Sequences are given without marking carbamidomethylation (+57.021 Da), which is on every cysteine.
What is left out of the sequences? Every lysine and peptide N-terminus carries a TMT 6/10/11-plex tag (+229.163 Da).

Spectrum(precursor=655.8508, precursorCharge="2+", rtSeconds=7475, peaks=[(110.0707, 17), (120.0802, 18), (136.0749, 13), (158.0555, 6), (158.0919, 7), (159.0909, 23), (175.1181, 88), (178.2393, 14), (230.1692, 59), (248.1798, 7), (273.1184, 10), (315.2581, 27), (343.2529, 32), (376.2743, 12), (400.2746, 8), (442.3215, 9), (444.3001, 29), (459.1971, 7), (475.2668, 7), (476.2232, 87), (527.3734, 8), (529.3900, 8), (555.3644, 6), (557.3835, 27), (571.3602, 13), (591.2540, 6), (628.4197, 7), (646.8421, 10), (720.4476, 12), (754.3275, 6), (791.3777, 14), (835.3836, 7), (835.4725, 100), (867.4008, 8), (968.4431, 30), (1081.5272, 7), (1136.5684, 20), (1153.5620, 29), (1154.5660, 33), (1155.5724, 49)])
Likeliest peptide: LTIYDWDR [high]
Mods: only the fixed ones | Matched intensity: 68% | Backbone bonds with an ion: 6 of 7 | Source protein: C2 domain-containing protein (MYOF, A0ABI7XJ63) | Protein's organism: Felis catus | Stretches of unproven order: W6-D7
Fragment assignments:
y1+: 175.1181
y3+: 476.2232
y4+: 591.2540
y6+: 867.4008
y7+: 968.4431
b1+: 343.2529
b2+: 444.3001
b3+: 557.3835
b4+: 720.4476
b5+: 835.4725
b7+: 1136.5684
y1-NH3+: 158.0919
y2-NH3+: 273.1184
y3-NH3+: 459.1971
a1+: 315.2581
a3+: 529.3900
p-H2O++: 646.8421
imm Y: 136.0749
imm W: 159.0909
intact tag: 230.1692

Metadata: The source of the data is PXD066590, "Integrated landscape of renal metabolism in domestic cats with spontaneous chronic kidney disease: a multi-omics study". Source species: Felis catus. Recorded for this sample: material: kidney cortex. For digestion, trypsin was used. The measurements were made on Orbitrap Fusion Lumos.